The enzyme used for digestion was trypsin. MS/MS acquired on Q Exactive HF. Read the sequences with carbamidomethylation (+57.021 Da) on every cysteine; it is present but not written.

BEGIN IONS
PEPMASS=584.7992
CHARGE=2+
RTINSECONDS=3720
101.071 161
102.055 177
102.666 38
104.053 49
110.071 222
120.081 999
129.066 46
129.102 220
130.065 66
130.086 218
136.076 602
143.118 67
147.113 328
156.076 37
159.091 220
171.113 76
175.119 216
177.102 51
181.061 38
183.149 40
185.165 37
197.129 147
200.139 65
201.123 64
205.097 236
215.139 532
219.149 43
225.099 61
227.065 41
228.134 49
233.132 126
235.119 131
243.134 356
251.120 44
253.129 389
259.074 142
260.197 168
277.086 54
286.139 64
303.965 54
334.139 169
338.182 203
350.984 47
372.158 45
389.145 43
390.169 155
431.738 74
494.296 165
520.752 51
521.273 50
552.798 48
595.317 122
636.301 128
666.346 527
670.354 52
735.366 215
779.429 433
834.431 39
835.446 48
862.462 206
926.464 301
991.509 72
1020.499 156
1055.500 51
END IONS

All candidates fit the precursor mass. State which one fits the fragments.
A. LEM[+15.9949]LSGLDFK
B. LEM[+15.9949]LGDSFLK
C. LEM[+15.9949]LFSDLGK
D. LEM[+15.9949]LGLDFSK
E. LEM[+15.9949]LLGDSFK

Result: B, LEM[+15.9949]LGDSFLK.

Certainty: very high
Fragment annotation:
immonium F	120.081
a2	215.139
y6	666.346
y7	779.429
b2	243.134
y1	147.113
y8	926.464
y1-H2O	129.102
y1-NH3	130.086
y8-CH4SO	862.462
immonium E	102.055
y2	260.197
y4	494.296
b3	390.169
internal EM[+15.9949]-H2O	259.074
internal LG	171.113
y9-CH4SO	991.509
internal LG-CO	143.118
internal LGD	286.139
internal EM[+15.9949]	277.086
y9	1055.500
immonium M	104.053
precursor-CH4SO²⁺	552.798
b3-H2O	372.158